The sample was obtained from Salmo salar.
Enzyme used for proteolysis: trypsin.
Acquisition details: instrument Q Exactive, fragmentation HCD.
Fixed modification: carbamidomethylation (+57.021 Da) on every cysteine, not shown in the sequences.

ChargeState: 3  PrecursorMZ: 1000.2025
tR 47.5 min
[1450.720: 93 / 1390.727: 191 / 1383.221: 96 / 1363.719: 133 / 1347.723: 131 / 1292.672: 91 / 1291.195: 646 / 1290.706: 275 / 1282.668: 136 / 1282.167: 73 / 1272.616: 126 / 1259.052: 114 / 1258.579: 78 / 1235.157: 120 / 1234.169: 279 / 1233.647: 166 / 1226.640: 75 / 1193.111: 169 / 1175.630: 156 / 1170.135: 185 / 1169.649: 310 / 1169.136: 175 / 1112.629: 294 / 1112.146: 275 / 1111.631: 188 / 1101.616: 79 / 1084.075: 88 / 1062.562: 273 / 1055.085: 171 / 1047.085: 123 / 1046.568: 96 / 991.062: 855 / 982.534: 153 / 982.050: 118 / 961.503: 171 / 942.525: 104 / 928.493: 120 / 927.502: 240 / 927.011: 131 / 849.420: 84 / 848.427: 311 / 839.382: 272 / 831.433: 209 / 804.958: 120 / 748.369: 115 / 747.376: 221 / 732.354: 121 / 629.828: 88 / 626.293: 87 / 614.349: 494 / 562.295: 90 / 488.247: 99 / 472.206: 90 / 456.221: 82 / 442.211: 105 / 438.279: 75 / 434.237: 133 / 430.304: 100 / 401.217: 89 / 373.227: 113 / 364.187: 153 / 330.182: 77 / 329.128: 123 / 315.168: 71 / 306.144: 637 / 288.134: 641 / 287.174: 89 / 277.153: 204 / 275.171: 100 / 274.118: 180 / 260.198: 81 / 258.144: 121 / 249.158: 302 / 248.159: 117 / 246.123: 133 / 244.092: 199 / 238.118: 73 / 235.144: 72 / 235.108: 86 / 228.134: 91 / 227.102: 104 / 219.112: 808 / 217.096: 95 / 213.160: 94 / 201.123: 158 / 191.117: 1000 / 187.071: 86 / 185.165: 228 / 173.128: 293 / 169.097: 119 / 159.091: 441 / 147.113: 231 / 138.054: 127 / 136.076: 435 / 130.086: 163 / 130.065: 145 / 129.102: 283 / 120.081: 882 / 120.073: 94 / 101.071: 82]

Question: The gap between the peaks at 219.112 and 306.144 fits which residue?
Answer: Here the gap is 87.032, a match for serine (S) with its residue mass of 87.032.

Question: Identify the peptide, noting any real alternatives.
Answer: AFSLNEDLQPALRPVTLTFRDPELQK
Estimated probability: 99%

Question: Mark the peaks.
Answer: Imm-Q at 101.071; Imm-F at 120.081; y1-H2O at 129.102; y1-NH3 at 130.086; y1 at 147.113; internal PA at 169.097; internal SL-CO at 173.128; a2 at 191.117; internal SL at 201.123; internal FS-H2O at 217.096; b2 at 219.112; internal PE at 227.102; internal LN at 228.134; internal FS at 235.108; internal NE at 244.092; y2-NH3 at 258.144; y2 at 275.171; b3-H2O at 288.134; b3 at 306.144; internal SLN at 315.168; b4-H2O at 401.217; y7-H2O^2 at 434.237; internal PALR at 438.279; y5 at 614.349; y24^3 at 927.502; y16^2 at 942.525; y17-H2O^2 at 982.050; y17-NH3^2 at 982.534; y17^2 at 991.062; y18-NH3^2 at 1046.568; y18^2 at 1055.085; y19^2 at 1111.631; y20^2 at 1169.136; b21^2 at 1193.111; y21^2 at 1233.647; y22-NH3^2 at 1282.167; y22-NH3^2 iso1 at 1282.668; y22^2 at 1290.706; y11 at 1347.723; y24^2 at 1390.727